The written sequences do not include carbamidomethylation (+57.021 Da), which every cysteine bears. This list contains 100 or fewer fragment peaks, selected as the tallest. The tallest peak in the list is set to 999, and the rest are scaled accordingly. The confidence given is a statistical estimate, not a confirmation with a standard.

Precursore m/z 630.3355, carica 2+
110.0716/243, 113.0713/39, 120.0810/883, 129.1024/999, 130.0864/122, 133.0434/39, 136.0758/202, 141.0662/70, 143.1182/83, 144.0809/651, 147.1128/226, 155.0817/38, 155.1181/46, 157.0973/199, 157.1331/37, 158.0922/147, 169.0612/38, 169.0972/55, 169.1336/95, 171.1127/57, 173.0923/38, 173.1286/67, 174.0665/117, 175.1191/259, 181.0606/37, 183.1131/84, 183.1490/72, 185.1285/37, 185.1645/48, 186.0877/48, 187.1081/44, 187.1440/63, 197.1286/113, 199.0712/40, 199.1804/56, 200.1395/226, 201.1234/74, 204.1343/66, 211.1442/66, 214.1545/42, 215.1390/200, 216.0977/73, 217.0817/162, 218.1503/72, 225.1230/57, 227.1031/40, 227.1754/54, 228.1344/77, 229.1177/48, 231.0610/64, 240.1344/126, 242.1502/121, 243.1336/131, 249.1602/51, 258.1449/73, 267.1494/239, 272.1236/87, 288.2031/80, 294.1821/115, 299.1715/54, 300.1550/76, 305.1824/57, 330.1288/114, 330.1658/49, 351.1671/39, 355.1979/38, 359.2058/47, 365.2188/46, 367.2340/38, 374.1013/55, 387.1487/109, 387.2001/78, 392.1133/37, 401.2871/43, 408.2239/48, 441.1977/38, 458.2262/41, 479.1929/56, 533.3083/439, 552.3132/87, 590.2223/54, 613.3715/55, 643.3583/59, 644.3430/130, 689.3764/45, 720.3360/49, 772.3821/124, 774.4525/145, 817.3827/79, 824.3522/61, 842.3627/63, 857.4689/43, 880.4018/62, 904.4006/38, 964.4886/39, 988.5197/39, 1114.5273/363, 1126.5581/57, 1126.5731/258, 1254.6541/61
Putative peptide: GVDDVIQPAAFK
Match confidence: near certain
Mods: none
Error: +0.6 ppm
Intensity explained: 34%
Bond coverage: 8 of 11
Protein match: SFRICE_010374 (LOC118279306, A0A2H1VI23)
Residues: 82-93
Protein's organism: Spodoptera frugiperda
What each peak is:
120.0810 → Imm-F
129.1024 → a2
130.0864 → y1-NH3
147.1128 → y1
157.0973 → b2
240.1344 → int PAA
272.1236 → b3
294.1821 → y2
330.1288 → int VDD
365.2188 → y3
387.1487 → b4
387.2001 → int PAAF
533.3083 → y5
644.3430 → y6-NH3
774.4525 → y7

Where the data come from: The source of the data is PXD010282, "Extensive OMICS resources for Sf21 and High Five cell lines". Organisms in this study: Spodoptera frugiperda and Trichoplusia ni. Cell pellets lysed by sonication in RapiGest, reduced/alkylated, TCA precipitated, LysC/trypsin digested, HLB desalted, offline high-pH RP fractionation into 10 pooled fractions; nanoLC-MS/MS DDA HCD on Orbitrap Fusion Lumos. The digest was prepared with trypsin. The software merged each recognised isotope cluster into one peak at charge 1.